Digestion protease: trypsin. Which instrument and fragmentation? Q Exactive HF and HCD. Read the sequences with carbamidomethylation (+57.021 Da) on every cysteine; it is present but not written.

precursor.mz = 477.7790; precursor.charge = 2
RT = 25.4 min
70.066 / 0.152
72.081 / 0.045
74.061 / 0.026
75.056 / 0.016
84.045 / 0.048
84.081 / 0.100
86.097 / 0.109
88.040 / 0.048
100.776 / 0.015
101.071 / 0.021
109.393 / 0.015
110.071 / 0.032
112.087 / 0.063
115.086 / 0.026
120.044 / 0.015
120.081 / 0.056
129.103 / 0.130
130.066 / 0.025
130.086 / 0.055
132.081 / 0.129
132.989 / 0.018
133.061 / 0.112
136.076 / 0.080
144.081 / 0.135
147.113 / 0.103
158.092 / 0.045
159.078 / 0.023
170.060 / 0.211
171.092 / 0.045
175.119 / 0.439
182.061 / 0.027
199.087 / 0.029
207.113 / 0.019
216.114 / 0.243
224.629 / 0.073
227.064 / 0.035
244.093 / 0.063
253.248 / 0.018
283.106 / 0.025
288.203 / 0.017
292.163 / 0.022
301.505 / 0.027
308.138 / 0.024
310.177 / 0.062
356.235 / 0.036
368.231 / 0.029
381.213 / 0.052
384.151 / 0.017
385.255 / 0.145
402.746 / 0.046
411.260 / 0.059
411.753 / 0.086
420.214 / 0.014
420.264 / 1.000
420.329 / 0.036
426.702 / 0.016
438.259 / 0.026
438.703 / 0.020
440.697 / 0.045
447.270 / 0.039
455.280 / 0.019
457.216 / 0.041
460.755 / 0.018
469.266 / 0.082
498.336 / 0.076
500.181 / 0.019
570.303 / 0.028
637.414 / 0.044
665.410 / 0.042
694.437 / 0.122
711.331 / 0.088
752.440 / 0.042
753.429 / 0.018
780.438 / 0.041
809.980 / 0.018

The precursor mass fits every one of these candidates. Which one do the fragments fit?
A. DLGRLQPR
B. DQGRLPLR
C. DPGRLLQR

B - DQGRLPLR. b and y ions with a match: 3 for A, 10 for B and 3 for C.

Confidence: confident
Ion assignments: imm P 70.07; imm Q-17 84.05; imm L/I 86.10; a1 88.04; imm Q 101.07; imm R-17 112.09; y1-17 158.09; y1 175.12; b2-17 227.06; b2 244.09; b3-18 283.11; y2 288.20; y6(2+) 356.24; y3-17 368.23; y3 385.26; y7-17(2+) 411.75; y7(2+) 420.26; b4 457.22; p-17(2+) 469.27; y4 498.34; b5 570.30; y5-17 637.41; y6-17 694.44; a7 752.44; b7 780.44